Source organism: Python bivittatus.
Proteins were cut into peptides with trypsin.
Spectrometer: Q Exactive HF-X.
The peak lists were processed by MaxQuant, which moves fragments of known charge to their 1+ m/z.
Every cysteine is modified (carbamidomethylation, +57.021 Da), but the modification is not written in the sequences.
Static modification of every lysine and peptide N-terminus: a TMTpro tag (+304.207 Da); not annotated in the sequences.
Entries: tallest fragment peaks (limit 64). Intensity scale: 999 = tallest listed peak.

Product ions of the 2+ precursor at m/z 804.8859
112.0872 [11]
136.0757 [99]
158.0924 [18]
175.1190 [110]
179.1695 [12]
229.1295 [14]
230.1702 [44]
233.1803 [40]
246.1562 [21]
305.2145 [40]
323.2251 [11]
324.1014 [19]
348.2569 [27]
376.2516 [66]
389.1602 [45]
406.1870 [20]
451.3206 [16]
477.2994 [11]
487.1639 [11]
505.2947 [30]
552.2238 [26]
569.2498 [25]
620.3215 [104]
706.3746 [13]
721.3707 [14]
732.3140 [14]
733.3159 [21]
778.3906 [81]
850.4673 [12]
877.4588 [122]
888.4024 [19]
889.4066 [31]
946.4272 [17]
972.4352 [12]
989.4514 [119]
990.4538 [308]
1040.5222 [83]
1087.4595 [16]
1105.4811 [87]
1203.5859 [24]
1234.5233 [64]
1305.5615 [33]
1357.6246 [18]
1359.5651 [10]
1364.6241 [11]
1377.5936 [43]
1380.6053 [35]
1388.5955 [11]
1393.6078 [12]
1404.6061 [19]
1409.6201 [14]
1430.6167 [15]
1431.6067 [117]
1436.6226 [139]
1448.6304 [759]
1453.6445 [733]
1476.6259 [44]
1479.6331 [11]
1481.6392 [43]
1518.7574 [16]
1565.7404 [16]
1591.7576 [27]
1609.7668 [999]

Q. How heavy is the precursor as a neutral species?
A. By the relation M = (m/z − 1.00728) × 2, M is 1607.757 Da.

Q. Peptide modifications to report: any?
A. Modifications to report: none.

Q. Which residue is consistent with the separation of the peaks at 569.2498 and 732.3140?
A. Spacing 163.0642 -> tyrosine (Y), residue mass 163.0633.

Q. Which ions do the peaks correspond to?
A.
m/z 175.12: y1 +R
m/z 246.16: y2 +A
m/z 406.19: y3 +C
m/z 569.25: y4 +Y
m/z 732.31: y5 +Y
m/z 888.40: y7 +GV
m/z 989.45: y8 +T
m/z 376.25: b1 +A
m/z 505.29: b2 +E
m/z 620.32: b3 +D
m/z 721.37: b4 +T
m/z 778.39: b5 +G
m/z 877.46: b6 +V
m/z 1040.52: b7 +Y
m/z 1203.59: b8 +Y
m/z 158.09: y1-NH3
m/z 229.13: y2-NH3
m/z 389.16: y3-NH3
m/z 552.22: y4-NH3
m/z 1087.46: y9-NH3
m/z 348.26: a1
m/z 477.30: a2
m/z 487.16: int(YYC)
m/z 112.09: imm. R-NH3
m/z 136.08: imm. Y
m/z 305.21: intact tag

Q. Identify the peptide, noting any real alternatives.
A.
#1 AEDTGVYYCAR, very high

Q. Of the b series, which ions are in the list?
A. b1, b2, b3, b4, b5, b6, b7 and b8.

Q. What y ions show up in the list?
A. y1, y2, y3, y4, y5, y7 and y8.